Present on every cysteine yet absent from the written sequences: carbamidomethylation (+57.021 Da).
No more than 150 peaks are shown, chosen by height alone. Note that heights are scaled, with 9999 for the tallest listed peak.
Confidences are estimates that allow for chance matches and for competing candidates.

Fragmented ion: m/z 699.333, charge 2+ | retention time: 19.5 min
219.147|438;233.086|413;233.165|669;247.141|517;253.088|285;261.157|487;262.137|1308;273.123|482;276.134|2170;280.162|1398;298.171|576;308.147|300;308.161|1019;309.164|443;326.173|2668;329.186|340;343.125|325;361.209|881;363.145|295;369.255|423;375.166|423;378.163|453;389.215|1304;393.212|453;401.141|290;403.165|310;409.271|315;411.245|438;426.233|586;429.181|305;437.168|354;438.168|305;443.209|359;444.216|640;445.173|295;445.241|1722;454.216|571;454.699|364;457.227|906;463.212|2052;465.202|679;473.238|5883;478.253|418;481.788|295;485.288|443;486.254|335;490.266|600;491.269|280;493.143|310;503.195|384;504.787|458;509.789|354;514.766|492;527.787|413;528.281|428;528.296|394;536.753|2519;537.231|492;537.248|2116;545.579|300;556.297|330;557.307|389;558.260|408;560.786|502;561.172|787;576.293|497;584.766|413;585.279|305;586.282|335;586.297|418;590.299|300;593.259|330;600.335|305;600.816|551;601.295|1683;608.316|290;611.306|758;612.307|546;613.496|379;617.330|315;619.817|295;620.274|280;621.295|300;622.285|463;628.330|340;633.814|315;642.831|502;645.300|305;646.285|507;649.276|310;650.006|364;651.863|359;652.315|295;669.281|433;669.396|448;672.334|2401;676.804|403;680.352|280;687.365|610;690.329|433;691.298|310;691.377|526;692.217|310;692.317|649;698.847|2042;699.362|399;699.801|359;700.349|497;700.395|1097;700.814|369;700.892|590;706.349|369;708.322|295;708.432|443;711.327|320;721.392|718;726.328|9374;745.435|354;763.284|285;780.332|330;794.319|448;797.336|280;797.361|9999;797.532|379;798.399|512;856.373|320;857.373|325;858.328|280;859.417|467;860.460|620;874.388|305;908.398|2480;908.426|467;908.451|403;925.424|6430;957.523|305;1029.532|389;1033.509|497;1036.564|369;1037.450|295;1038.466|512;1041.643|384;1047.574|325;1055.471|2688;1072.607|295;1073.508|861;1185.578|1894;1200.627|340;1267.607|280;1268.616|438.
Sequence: [-17.0265]-QTLFQADSYVDK [99%]
Modifications: cyclisation to pyroglutamate on the N-terminus
Chemical formula: C63H92N14O22
Calculated monoisotopic mass: 1396.6511 Da
Bonds covered: 9 of 11
Precursor neutral mass: 1396.651 Da
Peak labels:
* 797.361 = y_7
* 726.328 = y_6
* 925.424 = y_8
* 473.238 = b_4
* 1055.471 = y_9-NH3
* 326.173 = b_3
* 536.753 = y_9^2
* 908.398 = y_8-NH3
* 672.334 = b_6
* 276.134 = internal FQ
* 463.212 = y_8^2
* 1185.578 = y_10
* 445.241 = a_4
* 601.295 = b_5
* 262.137 = y_2
* 389.215 = internal LFQ
* 308.161 = b_3-H2O
* 361.209 = y_3
* 611.306 = y_5
* 233.165 = internal LF-CO
* 490.266 = internal TLFQ
* 298.171 = a_3
* 454.216 = y_8-H2O^2
* 612.307 = y_5 iso1
* 261.157 = internal LF
* 378.163 = internal YVD
* 309.164 = b_3-H2O iso1
* 1268.616 = y_11-H2O
* 690.329 = p-H2O^2
* 454.699 = y_8-NH3^2
* 437.168 = internal ADSY
* 780.332 = y_7-NH3
* 857.373 = b_8-NH3
* 856.373 = b_8-H2O
* 874.388 = b_8
* 708.322 = y_6-H2O
* 1037.450 = b_9
* 491.269 = internal TLFQ iso1

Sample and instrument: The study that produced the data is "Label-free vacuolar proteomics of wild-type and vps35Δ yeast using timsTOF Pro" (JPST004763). Origin (species): Saccharomyces cerevisiae. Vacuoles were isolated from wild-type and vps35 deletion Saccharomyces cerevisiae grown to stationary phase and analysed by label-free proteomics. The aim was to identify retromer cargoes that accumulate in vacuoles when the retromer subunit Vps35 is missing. Proteolytic enzyme: trypsin. Source instrument: timsTOF Pro.